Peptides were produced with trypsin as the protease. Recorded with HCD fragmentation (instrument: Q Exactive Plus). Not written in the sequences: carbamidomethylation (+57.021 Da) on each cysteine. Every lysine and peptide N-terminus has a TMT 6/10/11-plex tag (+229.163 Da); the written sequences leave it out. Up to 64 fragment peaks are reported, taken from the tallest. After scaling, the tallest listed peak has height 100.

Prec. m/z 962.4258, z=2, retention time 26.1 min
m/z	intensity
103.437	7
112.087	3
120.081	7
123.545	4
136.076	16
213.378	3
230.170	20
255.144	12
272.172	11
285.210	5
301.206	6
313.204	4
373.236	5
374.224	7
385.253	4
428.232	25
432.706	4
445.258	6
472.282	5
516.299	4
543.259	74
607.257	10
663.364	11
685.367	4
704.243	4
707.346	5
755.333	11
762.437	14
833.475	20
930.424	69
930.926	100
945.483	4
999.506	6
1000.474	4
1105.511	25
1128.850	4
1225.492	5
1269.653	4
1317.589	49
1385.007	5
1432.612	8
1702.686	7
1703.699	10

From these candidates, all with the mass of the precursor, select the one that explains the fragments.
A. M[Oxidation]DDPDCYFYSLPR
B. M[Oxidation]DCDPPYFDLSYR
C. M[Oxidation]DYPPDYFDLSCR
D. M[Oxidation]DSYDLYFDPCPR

A, i.e. M[Oxidation]DDPDCYFYSLPR.

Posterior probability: 0.99
Fragment assignments:
930.926: precursor-CH4SO 2+ isotope
543.259: b3-CH4SO
930.424: precursor-CH4SO 2+
1317.589: y10
1105.511: y8
428.232: b2-CH4SO
230.170: tag ion
136.076: Y immonium
255.144: y2-NH3
755.333: b5-CH4SO
272.172: y2
607.257: b3
1432.612: y11
120.081: F immonium
472.282: y4
1225.492: b8-CH4SO
945.483: y7
385.253: y3
112.087: R-NH3 immonium